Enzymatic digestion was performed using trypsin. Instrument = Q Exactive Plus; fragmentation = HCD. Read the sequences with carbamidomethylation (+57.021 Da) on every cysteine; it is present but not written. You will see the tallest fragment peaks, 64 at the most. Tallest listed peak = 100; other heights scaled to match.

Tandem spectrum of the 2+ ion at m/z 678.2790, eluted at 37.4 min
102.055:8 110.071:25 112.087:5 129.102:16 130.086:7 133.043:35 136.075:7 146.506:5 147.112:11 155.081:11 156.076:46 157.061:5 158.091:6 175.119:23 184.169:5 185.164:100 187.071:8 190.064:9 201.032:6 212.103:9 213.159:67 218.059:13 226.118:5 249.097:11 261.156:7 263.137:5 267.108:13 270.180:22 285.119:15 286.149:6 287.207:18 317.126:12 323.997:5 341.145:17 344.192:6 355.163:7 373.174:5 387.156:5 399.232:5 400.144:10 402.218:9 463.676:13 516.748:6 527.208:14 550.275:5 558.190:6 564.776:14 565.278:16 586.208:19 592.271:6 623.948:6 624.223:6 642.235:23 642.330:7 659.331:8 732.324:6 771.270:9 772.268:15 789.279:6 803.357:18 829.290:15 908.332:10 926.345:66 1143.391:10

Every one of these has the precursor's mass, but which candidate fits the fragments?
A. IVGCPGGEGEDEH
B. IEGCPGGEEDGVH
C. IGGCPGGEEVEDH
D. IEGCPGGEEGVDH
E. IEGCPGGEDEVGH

A. b and y ions with a match: 11 for A, 1 for B, 2 for C, 1 for D and 1 for E.

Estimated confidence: 0.99
Matched peaks:
- y1, 156.076
- y2, 285.119
- y3, 400.144
- y5, 586.208
- y7, 772.268
- y8, 829.290
- y9, 926.345
- y9 2+, 463.676
- y11, 1143.391
- b2, 213.159
- b3, 270.180
- y2-H2O, 267.108
- y9-H2O, 908.332
- a2, 185.164
- internal PG, 155.081
- internal GE, 187.071
- internal GC-CO, 190.064
- internal PGG, 212.103
- internal GC, 218.059
- internal VGC, 317.126
- internal PGGE, 341.145
- internal PGGEGE, 527.208
- imm(E), 102.055
- imm(H), 110.071
- imm(C(cam)), 133.043